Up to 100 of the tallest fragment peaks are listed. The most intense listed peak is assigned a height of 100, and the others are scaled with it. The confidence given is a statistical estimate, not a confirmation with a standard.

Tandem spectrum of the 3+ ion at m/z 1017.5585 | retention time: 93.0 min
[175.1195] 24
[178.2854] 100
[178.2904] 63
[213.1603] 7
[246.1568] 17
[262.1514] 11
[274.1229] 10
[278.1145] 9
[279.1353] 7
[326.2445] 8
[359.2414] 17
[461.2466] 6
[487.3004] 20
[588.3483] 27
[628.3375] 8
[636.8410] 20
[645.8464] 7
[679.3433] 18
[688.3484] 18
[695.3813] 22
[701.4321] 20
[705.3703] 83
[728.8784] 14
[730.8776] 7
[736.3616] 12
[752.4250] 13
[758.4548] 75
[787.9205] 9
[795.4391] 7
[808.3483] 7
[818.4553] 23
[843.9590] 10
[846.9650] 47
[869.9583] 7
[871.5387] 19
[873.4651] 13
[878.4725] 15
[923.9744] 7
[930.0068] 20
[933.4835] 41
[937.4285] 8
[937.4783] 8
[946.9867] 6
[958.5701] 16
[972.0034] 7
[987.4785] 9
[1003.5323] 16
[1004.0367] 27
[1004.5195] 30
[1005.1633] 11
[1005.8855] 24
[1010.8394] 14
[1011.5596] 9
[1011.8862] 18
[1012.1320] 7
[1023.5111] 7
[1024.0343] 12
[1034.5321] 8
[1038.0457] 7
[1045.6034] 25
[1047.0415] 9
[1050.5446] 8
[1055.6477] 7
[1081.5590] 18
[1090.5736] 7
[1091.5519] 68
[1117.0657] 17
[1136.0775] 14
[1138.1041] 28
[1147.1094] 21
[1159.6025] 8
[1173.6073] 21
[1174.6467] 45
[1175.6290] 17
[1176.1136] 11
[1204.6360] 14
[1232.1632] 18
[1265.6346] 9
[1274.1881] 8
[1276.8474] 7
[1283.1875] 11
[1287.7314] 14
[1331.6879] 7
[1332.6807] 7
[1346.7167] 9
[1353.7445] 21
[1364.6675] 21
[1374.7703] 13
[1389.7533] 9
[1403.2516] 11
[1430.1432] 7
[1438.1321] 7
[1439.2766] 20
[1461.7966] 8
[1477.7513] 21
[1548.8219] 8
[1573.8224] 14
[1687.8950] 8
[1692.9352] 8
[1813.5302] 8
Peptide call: EQVQAAHALGLTAVISSSIESSLGLTQLAR
Conf.: 98%
PTMs: none
Formula: C131H224N38O45
Matched intensity: 38%
Cleavages seen: 17 of 29
Measured neutral mass: 3049.654 Da
Residues the ladder does not order: E1-A13
Ion assignments: 758.4548: y7, 1174.6467: y11, 1138.1041: b23-H2O++, 588.3483: y5, 1004.0367: b20++ isotope, 1045.6034: y10, 175.1195: y1, 695.3813: b14++, 1147.1094: b23++, 701.4321: y6, 636.8410: b13-H2O++, 930.0068: b19-H2O++, 487.3004: y4, 871.5387: y8, 1011.8862: prec-NH3+++, 1081.5590: b22-H2O++, 1232.1632: b25++, 1175.6290: b24++, 359.2414: y3, 246.1568: y2, 958.5701: y9, 1003.5323: b20++, 1287.7314: y12, 873.4651: b18-H2O++, 1374.7703: y13, 1403.2516: b28++, 1011.5596: prec-H2O+++, 1047.0415: b21++, 1346.7167: b27++, 1389.7533: b14, 1548.8219: y15, 1461.7966: y14, 795.4391: b16++, 1090.5736: b22++, 1038.0457: b21-H2O++, 645.8464: b13++

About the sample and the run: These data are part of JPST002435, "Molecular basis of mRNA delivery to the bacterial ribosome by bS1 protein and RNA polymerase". The sample comes from Escherichia coli. The sample: fraction: peptide SEC fraction 7. Digestion of the proteins employed trypsin. Instrument: Orbitrap Fusion Lumos (fragmentation by HCD).